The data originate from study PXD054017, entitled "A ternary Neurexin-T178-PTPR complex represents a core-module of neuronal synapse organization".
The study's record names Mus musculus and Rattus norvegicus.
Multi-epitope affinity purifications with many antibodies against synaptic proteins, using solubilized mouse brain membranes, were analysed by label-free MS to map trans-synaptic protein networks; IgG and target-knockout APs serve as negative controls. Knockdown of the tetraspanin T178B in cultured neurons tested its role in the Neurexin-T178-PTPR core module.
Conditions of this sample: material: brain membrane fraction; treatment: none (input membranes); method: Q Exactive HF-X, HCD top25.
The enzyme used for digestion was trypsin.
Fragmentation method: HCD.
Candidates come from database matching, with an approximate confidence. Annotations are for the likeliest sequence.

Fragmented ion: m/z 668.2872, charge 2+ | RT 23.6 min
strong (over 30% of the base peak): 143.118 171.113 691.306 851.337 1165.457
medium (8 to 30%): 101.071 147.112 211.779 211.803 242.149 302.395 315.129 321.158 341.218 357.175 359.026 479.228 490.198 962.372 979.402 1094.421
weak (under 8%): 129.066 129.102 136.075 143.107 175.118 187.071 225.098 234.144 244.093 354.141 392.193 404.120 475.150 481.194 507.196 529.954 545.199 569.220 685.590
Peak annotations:
- 101.071: Imm-Q
- 129.102: y(1)-H2O
- 143.118: a(2)
- 147.112: y(1)
- 171.113: b(2)
- 187.071: internal AD
- 242.149: b(3)
- 244.093: internal DQ
- 315.129: internal ADQ
- 321.158: y(2)
- 357.175: b(4)
- 392.193: y(3)
- 404.120: internal DQC[Carbamidomethyl]
- 479.228: y(4)
- 481.194: y(8)-H2O++
- 490.198: y(8)++
- 545.199: internal PDSAC[Propionamide]
- 691.306: y(6)
- 851.337: y(7)
- 962.372: y(8)-NH3
- 979.402: y(8)
- 1094.421: y(9)
- 1165.457: y(10)
ID: AVADQC[Carbamidomethyl]PDSAC[Propionamide]K
How sure: fairly confident
PTMs: carbamidomethylation on C6 and propionamide on C11
Error: +0.3 ppm
Bond coverage: 9 of 11
Order taken from the database: A1-V2, P7-D8